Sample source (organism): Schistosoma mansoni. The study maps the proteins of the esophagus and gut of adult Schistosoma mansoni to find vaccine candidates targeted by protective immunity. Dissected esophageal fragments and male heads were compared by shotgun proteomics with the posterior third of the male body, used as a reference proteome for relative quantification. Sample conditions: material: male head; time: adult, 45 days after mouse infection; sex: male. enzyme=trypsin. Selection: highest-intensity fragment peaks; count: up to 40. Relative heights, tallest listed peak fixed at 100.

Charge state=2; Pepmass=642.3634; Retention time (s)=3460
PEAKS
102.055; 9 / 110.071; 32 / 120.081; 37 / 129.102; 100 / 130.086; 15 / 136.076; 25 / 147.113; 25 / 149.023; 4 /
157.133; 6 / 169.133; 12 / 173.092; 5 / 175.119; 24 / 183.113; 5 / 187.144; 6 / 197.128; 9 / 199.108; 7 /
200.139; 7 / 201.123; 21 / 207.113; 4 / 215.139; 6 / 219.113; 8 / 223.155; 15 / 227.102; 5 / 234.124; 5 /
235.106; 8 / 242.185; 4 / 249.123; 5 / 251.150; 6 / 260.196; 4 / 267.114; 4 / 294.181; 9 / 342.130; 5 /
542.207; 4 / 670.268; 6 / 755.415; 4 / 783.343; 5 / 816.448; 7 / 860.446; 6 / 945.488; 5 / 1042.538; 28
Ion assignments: 147.113 [y1] | 260.196 [y2] | 816.448 [y7] | 945.488 [y8] | 1042.538 [y9] | 242.185 [b2] | 129.102 [y1-18] | 130.086 [y1-17] | 102.055 [imm. E]
Sequence: LKPEDEAQLLK
Chance of being right: 0.99
Also possible: none found
Calculated monoisotopic mass: 1282.7133 Da
Precursor error: -0.8 ppm
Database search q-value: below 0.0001
Source protein: Eukaryotic translation initiation factor 3 subunit L (A0A5K4FC02)
Location: 149-159
Species: Schistosoma mansoni
Order not fixed by the main ion series: L1-K2, D5-L9